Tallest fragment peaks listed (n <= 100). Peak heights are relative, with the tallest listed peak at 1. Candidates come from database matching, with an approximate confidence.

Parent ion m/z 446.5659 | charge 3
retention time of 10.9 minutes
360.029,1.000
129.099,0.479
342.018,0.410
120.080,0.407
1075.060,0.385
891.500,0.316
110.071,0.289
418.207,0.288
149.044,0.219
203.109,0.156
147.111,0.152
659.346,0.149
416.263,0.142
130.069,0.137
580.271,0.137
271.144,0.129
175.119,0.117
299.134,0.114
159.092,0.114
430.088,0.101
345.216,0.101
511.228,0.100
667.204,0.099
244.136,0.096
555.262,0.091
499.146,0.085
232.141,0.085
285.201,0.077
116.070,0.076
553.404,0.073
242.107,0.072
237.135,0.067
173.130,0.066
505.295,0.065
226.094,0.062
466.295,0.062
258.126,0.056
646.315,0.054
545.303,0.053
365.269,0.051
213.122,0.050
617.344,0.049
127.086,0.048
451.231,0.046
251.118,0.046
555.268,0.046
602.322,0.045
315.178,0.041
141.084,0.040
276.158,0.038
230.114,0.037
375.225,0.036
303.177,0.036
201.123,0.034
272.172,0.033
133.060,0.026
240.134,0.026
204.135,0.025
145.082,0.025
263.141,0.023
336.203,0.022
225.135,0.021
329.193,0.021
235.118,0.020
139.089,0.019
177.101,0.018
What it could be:
* VHVDEVGGEALGR (0.99)
PTMs: none
Bond coverage: 10 of 12
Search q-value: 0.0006
Precursor neutral mass: 1336.676 Da
Order not fixed by the main ion series: V1-H2, A10-L11
Labelled peaks: {"immonium H": 110.071, "y1+": 175.119, "y2+": 232.141, "b2+": 237.135, "b3+": 336.203, "y4+": 416.263, "b4+": 451.231, "y5+": 545.303, "b5+": 580.271, "y6+": 602.322, "y7+": 659.346}

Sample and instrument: Proteolysis was carried out with trypsin.